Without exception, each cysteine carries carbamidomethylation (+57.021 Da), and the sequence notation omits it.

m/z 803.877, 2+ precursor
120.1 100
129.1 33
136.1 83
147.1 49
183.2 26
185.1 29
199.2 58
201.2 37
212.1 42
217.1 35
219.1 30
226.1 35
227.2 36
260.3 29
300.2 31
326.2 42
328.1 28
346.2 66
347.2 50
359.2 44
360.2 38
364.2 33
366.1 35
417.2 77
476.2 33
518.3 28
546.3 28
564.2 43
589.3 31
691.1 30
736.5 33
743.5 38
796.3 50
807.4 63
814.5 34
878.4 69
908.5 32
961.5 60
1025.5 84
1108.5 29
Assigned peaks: 147.1: y1 +K; 260.3: y2 +L; 347.2: y3 +S; 476.2: y4 +E; 589.3: y5 +L; 736.5: y6 +M(+15.99); 807.4: y7 +A; 878.4: y8 +A; 1025.5: y9 +F; 217.1: b2 +ES; 364.2: b3 +F; 129.1: y1-H2O; 199.2: b2-H2O; 346.2: b3-H2O; 417.2: b4-H2O; 564.2: b5-H2O; 120.1: imm F
What it could be: {"ESFAM(+15.99)FAAM(+15.99)LESLK": "moderate, 75%", "ESFSMFAAM(+15.99)LESLK": "very weak, 20%"}
The evidence is split between these peptides.

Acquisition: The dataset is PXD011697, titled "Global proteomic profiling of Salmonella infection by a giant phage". Organism: Salmonella phage SPN3US. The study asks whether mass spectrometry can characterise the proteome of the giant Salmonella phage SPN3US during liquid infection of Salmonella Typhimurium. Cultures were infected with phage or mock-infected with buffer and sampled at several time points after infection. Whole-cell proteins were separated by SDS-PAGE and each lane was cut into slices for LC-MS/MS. Recorded for this sample: material: cells; medium: M9CA medium with glucose. Proteins were cut into peptides with trypsin. Note that the instrument was Orbitrap Fusion Lumos. Fragments were measured at unit resolution, so match them within 0.5 m/z.